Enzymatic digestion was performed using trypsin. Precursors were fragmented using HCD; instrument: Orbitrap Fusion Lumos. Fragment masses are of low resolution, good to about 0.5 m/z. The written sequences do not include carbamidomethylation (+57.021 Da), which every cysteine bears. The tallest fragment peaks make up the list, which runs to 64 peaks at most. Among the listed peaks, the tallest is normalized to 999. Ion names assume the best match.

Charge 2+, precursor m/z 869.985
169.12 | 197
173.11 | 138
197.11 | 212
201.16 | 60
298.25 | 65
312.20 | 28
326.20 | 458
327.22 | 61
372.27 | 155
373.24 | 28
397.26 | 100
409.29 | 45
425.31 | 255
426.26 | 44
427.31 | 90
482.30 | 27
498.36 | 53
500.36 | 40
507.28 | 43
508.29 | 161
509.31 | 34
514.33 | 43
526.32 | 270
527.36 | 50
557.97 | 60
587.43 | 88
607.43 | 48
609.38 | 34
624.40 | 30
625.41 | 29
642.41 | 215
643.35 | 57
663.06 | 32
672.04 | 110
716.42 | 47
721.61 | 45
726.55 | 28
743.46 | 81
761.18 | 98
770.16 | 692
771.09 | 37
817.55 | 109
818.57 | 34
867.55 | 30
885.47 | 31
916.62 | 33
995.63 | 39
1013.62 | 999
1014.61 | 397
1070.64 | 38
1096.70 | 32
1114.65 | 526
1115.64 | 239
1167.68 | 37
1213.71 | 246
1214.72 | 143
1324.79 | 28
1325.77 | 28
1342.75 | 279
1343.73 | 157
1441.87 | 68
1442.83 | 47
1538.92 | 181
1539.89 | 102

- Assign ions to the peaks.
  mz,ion
372.27,y3
500.36,y4
587.43,y5
716.42,y6
817.55,y7
916.62,y8
1013.62,y9
507.28,y9++
1114.65,y10
557.97,y10++
1213.71,y11
1342.75,y12
672.04,y12++
1441.87,y13
721.61,y13++
1538.92,y14
770.16,y14++
201.16,b2
298.25,b3
397.26,b4
526.32,b5
625.41,b6
726.55,b7
482.30,y4-H2O
1096.70,y10-H2O
1324.79,y12-H2O
761.18,y14-H2O++
508.29,b5-H2O
607.43,b6-H2O
173.11,a2
498.36,a5
373.24,y3 iso1
527.36,b5 iso1
818.57,y7 iso1
1014.61,y9 iso1
1115.64,y10 iso1
1214.72,y11 iso1
1343.73,y12 iso1
1442.83,y13 iso1
1539.89,y14 iso1

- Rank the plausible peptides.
  TVPVEVTPVTESKPQK
P(correct): 0.99

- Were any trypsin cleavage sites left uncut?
  Zero missed sites.

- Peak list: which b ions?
  b2, b3, b4, b5, b6 and b7.

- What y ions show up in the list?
  y3, y4, y5, y6, y7, y8, y9, y10, y11, y12, y13 and y14.